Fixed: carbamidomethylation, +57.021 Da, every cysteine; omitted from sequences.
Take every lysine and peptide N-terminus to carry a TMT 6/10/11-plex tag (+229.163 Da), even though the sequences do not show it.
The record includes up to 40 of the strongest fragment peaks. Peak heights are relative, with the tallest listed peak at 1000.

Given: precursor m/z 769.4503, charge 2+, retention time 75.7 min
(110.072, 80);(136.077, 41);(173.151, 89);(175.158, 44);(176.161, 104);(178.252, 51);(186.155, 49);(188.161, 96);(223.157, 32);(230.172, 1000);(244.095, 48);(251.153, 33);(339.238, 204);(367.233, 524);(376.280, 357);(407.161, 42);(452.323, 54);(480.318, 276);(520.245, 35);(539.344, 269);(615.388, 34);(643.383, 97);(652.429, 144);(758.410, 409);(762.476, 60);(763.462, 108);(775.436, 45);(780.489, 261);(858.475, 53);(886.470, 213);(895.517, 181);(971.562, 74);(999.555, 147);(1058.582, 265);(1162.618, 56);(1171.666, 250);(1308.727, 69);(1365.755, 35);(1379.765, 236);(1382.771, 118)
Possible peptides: {"HLYDQLYK": "confident"}
PTMs: only the fixed ones | Precursor error: +10.0 ppm | Explained intensity: 84% | Bonds covered: 7 of 7 | Observed mass: 1536.886 Da | Residues the ladder does not order: none
Fragment annotation: H immonium at 110.072, Y immonium at 136.077, cleaved tag at 230.172, DQ internal at 244.095, a1 at 339.238, b1 at 367.233, y1 at 376.280, YDQ internal at 407.161, a2 at 452.323, b2 at 480.318, LYDQ internal at 520.245, y2 at 539.344, a3 at 615.388, b3 at 643.383, y3 at 652.429, b4 at 758.410, y4-H2O at 762.476, y4-NH3 at 763.462, y4 at 780.489, a5 at 858.475, b5 at 886.470, y5 at 895.517, a6 at 971.562, b6 at 999.555, y6 at 1058.582, b7 at 1162.618, y7 at 1171.666

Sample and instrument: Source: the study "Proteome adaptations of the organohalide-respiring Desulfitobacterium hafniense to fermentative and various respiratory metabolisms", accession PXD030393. Biological source: Desulfitobacterium hafniense DCB-2. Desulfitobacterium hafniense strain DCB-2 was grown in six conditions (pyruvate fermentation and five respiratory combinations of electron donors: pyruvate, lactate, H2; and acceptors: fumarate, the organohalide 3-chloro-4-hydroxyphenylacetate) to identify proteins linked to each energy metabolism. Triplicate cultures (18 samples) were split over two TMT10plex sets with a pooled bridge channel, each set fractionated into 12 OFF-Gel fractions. Recorded for this sample: strain: DCB-2; material: cells; extract: OFF-Gel peptide fraction; fraction: 09. Enzyme used for proteolysis: trypsin. For these measurements the instrument was Orbitrap Fusion Lumos and fragmentation was done by HCD.